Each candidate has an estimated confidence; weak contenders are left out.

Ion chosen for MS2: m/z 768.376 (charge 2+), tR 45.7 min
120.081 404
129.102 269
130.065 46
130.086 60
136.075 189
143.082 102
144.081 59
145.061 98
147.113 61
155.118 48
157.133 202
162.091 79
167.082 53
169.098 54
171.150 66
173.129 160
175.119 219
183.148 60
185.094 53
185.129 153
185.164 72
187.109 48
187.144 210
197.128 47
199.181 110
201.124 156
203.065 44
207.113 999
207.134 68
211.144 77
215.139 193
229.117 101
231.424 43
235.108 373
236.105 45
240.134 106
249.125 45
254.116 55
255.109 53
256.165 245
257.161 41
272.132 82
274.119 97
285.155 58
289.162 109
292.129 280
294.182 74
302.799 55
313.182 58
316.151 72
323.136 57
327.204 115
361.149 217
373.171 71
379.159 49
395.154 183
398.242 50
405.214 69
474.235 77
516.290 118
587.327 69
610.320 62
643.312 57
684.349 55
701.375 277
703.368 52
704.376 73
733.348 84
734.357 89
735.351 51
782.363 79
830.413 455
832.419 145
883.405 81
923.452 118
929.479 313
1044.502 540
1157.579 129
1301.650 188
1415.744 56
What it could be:
1) SFGSIDVENANINR (0.99)
Theoretical neutral mass: 1534.7376 Da
Share of listed intensity explained: 54%
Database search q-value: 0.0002
Ion assignments:
a2: 207.113
y9: 1044.502
y7: 830.413
immonium F: 120.081
b2: 235.108
y8: 929.479
b3: 292.129
y6: 701.375
y1: 175.119
b4-H2O: 361.149
y12: 1301.650
internal SI-CO: 173.129
internal SI: 201.124
y4: 516.290
y2: 289.162
internal ID: 229.117
internal GS: 145.061
b3-H2O: 274.119
y2-NH3: 272.132
b5-H2O: 474.235
internal SID: 316.151
internal GSID: 373.171
y5: 587.327
internal FGSI: 405.214
y6-NH3: 684.349
b4: 379.159

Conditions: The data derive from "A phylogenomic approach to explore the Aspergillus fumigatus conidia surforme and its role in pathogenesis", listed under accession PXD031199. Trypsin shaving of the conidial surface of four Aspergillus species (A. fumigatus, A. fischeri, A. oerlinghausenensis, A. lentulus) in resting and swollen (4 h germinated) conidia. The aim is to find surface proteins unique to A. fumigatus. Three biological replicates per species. Experimental condition: material: conidial surface peptides (trypsin shaving); medium: potato dextrose agar. Proteins were cut into peptides with trypsin. Instrument: Q Exactive HF.